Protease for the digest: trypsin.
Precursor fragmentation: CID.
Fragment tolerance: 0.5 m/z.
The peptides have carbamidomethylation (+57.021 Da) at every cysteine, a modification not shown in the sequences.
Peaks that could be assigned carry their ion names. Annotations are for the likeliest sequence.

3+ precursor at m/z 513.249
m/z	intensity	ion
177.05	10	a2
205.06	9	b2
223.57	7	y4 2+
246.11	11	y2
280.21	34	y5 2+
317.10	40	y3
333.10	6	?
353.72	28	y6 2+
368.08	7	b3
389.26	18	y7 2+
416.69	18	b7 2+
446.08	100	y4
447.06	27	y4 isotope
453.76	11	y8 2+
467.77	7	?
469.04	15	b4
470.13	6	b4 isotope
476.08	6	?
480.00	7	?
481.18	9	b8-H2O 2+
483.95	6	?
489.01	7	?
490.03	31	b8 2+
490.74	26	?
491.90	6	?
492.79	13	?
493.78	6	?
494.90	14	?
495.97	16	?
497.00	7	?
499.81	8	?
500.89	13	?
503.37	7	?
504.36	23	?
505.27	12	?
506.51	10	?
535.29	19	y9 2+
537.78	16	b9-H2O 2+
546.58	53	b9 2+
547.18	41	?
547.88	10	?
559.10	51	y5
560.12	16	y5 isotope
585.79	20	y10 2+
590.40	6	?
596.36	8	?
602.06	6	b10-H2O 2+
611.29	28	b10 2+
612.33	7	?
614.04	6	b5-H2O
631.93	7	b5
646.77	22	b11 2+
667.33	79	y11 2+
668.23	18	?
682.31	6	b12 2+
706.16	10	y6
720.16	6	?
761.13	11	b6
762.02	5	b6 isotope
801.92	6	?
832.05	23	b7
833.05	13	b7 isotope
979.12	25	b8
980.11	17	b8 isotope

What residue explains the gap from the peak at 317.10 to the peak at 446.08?
gap=128.98; residue=glutamate (E); residue mass=129.04

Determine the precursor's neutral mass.
(m/z − 1.00728) × 3 = 1536.725 Da.

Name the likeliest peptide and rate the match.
{"GFYTYEAFIEAAR": 0.99}

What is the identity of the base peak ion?
mz=446.08; ion=y4; description=the last 4 residues (EAAR), charge 1+

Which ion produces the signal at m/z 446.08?
The signal at m/z 446.08 is annotated y4: the last 4 residues (EAAR), charge 1+.

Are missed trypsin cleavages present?
The peptide contains none.